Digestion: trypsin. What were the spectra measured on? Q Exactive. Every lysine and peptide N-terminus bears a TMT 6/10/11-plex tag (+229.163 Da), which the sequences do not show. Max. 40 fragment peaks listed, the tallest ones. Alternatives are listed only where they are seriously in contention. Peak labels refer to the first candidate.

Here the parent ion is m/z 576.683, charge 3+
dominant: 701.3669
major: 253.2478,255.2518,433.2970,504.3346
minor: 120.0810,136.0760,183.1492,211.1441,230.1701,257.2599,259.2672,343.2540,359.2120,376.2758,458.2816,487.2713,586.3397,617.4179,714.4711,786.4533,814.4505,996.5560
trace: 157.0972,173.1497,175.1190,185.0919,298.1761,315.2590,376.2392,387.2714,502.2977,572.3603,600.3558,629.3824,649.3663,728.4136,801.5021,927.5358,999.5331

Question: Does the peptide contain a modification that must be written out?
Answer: No, there is none to report.

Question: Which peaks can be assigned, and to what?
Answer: 376.2758 y1 +K, 433.2970 y2 +G, 504.3346 y3 +A, 617.4179 y4 +L, 714.4711 y5 +P, 801.5021 y6 +S, 343.2540 b1 +L, 458.2816 b2 +D, 586.3397 b3 +Q, 701.3669 b4 +D, 814.4505 b5 +I, 927.5358 b6 +L, 996.5560 b7-H2O, 315.2590 a1, 786.4533 a5, 157.0972 internal SP-CO, 183.1492 internal PL-CO, 185.0919 internal SP, 211.1441 internal PL, 298.1761 internal LSP, 230.1701 intact tag

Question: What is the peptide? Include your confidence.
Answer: LDQDILSPLAGK
Estimated probability: 0.99
Other possibilities: none

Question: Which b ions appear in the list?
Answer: b1, b2, b3, b4, b5 and b6.